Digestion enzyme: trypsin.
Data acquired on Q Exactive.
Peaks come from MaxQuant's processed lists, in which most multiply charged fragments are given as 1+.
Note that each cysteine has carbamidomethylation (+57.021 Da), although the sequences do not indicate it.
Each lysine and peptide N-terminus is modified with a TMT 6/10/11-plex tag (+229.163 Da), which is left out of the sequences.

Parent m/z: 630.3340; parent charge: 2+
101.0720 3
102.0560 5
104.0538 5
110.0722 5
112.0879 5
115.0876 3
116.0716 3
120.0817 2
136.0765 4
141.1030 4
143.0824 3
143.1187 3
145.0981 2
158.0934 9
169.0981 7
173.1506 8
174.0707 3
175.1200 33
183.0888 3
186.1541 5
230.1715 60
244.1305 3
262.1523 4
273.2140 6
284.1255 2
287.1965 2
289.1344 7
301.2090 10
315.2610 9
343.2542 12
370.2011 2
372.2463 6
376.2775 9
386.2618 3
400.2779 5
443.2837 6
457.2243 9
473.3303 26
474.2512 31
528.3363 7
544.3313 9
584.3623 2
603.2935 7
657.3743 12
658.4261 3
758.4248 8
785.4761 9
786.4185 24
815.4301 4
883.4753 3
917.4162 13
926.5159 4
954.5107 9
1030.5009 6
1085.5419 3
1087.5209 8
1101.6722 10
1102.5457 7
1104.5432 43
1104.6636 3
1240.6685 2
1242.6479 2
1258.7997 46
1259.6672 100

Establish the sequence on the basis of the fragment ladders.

For the precursor at m/z 630.3340 in charge state 2+, the neutral mass is 1258.653 Da.

y series, C-terminal end first, starting from the mass of water plus a proton (19.018):
y1 175.1200: +156.1022 = R
y 474.2512: +299.1312 = a gap, not read here
y 603.2935: +129.0423 = E
y 917.4162: +314.1227 = a mass that would fit Q + W
The whole peptide (MH+) lies 342.24 above the last y ion, matching L/I with the terminal +229.16

We read the b series from the N-terminus, starting from a proton (1.007):
b1 343.2542: +342.2469 = L/I with the terminal +229.16
b2 400.2779: +57.0237 = G
b3 528.3363: +128.0584 = Q
b4 657.3743: +129.0380 = E
b5 786.4185: +129.0442 = E
b6 883.4753: +97.0568 = P
b7 954.5107: +71.0354 = A
b8 1085.5419: +131.0312 = M
Gap between the last b ion and the whole peptide (MH+, less water): 156.11 = R

Peptide matched to the spectrum: LGQEEPAMR, computed mass 1258.654 Da. Caveat: nothing in these steps tells L from I.

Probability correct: 0.99
Marked peaks:
101.0720: immonium Q
102.0560: immonium E
104.0538: immonium M
112.0879: immonium R-NH3
158.0934: y1-NH3
175.1200: y1
230.1715: cleaved tag
289.1344: y2-NH3
315.2610: a1
343.2542: b1
400.2779: b2
457.2243: y4-NH3
474.2512: y4
528.3363: b3
603.2935: y5
657.3743: b4
758.4248: a5
786.4185: b5
883.4753: b6
917.4162: y8
926.5159: a7
954.5107: b7
1085.5419: b8
1259.6672: parent